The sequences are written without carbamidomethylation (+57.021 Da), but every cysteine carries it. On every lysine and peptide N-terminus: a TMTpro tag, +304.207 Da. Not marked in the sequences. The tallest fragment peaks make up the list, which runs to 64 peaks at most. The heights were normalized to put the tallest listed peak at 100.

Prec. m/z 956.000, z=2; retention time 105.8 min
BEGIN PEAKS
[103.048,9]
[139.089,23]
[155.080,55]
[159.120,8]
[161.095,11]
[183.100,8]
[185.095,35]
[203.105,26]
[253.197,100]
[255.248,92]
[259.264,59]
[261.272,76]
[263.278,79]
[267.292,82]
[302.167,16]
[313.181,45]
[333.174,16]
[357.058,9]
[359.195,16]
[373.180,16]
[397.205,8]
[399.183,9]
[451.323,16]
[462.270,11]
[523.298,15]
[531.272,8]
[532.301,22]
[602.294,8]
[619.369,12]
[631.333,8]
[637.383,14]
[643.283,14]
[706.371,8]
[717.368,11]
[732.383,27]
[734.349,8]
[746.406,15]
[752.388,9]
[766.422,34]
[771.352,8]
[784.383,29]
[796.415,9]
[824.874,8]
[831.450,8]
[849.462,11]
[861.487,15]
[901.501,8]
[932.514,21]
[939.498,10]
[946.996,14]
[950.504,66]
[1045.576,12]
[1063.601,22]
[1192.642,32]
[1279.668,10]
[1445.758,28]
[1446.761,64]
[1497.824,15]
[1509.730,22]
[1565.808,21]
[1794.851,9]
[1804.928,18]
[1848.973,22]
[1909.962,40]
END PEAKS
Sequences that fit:
1) TAAATETLESTTAGPSV 99%
Modifications: only the fixed ones
Share of listed intensity explained: 16%
Bonds covered: 9 of 16
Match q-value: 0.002
Taxon: Cricetulus griseus
Measured neutral mass: 1909.985 Da
Residues the ladder does not order: T1-A4, T5-E6, T12-A13, P15-V17
Assigned peaks: {"y(3)": 302.167, "y(4)": 359.195, "y(6)": 531.272, "b(4)": 619.369, "b(6)-H2O": 831.450, "b(6)": 849.462, "b(7)-H2O": 932.514, "prec-H2O(2+)": 946.996, "b(7)": 950.504, "b(8)-H2O": 1045.576, "b(8)": 1063.601, "b(9)": 1192.642, "b(10)": 1279.668}

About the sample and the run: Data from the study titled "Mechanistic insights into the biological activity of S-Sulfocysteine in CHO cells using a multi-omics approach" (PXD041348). The sample was obtained from Cricetulus griseus. The sample: run type: fraction series; strain: CHO-K1 GS; material: cells; extract: tryptic peptides, high pH reversed-phase fraction; fraction: fraction 1. Peptides were generated by digestion with trypsin. Acquisition was done on timsTOF Pro.